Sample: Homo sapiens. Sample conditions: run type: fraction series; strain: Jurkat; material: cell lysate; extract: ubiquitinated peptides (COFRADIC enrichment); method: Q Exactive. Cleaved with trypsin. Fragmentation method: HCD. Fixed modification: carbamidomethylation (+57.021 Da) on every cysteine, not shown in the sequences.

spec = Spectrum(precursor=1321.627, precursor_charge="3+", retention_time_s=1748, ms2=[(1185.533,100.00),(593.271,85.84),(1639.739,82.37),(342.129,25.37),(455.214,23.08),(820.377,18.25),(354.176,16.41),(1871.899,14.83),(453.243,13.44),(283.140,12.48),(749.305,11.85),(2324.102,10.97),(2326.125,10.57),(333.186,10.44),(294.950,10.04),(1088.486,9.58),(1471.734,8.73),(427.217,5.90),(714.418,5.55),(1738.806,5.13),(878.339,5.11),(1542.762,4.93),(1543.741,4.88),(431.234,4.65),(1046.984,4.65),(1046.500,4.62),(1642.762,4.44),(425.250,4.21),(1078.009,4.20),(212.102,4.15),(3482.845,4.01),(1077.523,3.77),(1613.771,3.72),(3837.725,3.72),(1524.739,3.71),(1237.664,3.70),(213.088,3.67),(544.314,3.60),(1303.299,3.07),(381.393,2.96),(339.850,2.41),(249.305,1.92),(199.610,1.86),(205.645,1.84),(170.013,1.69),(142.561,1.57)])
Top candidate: (+42.01)-M(+15.99)IKLGLGIDEDEVAAEEPNAAVPDEIPPLEGDEDASR [0.90]
Formula: C168H268N42O66S; Share of listed intensity explained: 86%; Bonds covered: 14 of 36; Protein match: Heat shock protein HSP 90-beta (HSP90AB1, P08238); Location: 683-719; Observed mass: 3961.859 Da; Stretches of unproven order: M1-K3, G5-L6, G7-V13, A15-E17, P18-A20, P23-I26, P28-L29, G31-D34, A35-R37
Ion assignments: 333.186 y3, 749.305 y7, 878.339 y8, 1088.486 y10, 1185.533 y11, 593.271 y11^2, 1639.739 y15, 820.377 y15^2, 1738.806 y16, 1046.500 y20^2, 431.234 b3, 544.314 b4, 714.418 b6, 1471.734 b13, 1542.762 b14, 1871.899 b17, 1077.523 b20^2, 2324.102 b22, 1524.739 b14-H2O, 212.102 internal PN, 213.088 internal PD, 283.140 internal PNA, 342.129 internal PDE, 354.176 internal PNAA, 453.243 internal PNAAV, 455.214 internal PDEI